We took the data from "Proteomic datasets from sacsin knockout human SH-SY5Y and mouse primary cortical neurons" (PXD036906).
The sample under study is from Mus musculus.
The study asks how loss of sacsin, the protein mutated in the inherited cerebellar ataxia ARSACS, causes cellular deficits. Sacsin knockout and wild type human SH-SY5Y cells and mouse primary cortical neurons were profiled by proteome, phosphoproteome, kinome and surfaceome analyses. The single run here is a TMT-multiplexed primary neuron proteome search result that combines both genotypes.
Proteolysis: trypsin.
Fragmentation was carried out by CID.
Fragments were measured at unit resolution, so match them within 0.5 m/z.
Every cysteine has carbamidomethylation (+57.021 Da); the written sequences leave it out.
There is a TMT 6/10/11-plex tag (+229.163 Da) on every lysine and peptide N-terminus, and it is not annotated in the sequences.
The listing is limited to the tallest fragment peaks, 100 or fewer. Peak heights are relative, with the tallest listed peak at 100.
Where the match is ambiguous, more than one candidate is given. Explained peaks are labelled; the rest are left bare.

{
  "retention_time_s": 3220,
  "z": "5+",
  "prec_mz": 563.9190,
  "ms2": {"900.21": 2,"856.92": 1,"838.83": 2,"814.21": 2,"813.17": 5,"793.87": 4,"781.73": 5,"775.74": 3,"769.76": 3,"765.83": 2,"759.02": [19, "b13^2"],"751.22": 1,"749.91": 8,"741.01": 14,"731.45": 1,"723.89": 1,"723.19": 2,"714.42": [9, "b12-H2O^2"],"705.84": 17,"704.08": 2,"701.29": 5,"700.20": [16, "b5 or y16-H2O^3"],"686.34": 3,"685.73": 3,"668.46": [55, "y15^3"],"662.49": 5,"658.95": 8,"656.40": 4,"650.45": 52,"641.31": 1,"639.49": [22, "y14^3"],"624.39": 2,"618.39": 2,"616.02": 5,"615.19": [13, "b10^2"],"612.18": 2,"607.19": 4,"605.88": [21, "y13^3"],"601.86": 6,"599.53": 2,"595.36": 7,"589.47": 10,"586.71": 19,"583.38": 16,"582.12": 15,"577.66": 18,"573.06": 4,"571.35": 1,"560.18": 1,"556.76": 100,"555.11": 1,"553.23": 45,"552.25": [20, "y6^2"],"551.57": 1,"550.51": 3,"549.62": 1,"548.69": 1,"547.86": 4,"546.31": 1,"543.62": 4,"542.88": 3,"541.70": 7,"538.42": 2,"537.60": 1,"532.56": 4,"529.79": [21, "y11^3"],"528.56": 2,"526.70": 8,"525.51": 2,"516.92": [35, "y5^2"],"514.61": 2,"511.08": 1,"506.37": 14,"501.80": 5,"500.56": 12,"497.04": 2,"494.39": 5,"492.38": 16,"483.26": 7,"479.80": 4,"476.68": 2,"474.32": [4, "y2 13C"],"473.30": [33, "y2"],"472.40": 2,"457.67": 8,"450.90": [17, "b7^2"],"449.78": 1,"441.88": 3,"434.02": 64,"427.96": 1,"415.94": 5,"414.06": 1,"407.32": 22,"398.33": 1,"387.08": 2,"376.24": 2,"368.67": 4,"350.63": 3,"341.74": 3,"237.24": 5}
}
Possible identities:
1. VADGQISTEVSEAPVASDKPK, 0.99
Chemical formula: C114[13C]12H210N27[15N]3O41; Monoisotopic mass: 2814.5583 Da; Mass error: +0.1 ppm; Matched intensity: 30%; Precursor neutral mass: 2814.559 Da; Order taken from the database: V1-I6, E9-V10, S11-A13, P14-V15, S17-K19, P20-K21